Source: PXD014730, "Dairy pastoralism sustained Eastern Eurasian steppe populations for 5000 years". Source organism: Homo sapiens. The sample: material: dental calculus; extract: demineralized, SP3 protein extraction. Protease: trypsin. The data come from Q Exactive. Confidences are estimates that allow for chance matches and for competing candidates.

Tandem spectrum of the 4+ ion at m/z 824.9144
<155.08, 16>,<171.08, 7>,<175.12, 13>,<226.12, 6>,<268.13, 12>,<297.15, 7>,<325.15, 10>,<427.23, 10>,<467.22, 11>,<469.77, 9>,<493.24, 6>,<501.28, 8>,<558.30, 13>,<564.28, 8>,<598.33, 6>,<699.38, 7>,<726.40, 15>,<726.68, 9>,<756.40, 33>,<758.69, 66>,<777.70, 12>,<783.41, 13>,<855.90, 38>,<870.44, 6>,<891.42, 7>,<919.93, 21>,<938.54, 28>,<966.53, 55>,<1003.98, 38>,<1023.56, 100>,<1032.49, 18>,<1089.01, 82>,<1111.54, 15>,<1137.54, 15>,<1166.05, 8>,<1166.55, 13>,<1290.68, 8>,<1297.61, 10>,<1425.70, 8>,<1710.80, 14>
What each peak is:
155.08	int GP
171.08	int P(ox)G
175.12	y1
226.12	int GPA
268.13	int GPP(ox)
297.15	int PAGA
325.15	int GPP(ox)G
427.23	b9++
467.22	int P(ox)GPAGA
493.24	int PP(ox)GPAG
501.28	y5
558.30	y6
598.33	b6
699.38	b7
756.40	b8
758.69	y26+++
777.70	y27+++
783.41	y9
855.90	y19++
870.44	y10
891.42	y20++
919.93	y21++
938.54	a10
966.53	b10
1003.98	y23++
1023.56	b11
1032.49	y24++
1089.01	y25++
1111.54	y13
1137.54	y26++
1166.05	y27++
1166.55	y27++ M+1
1290.68	b14
1297.61	y15
1425.70	y16
1710.80	y19
Assignment: DGVRGLTGPIGPP(ox)GPAGAP(ox)GDKGESGPSGPAGPTGAR
Probability: 0.75
Next best: none found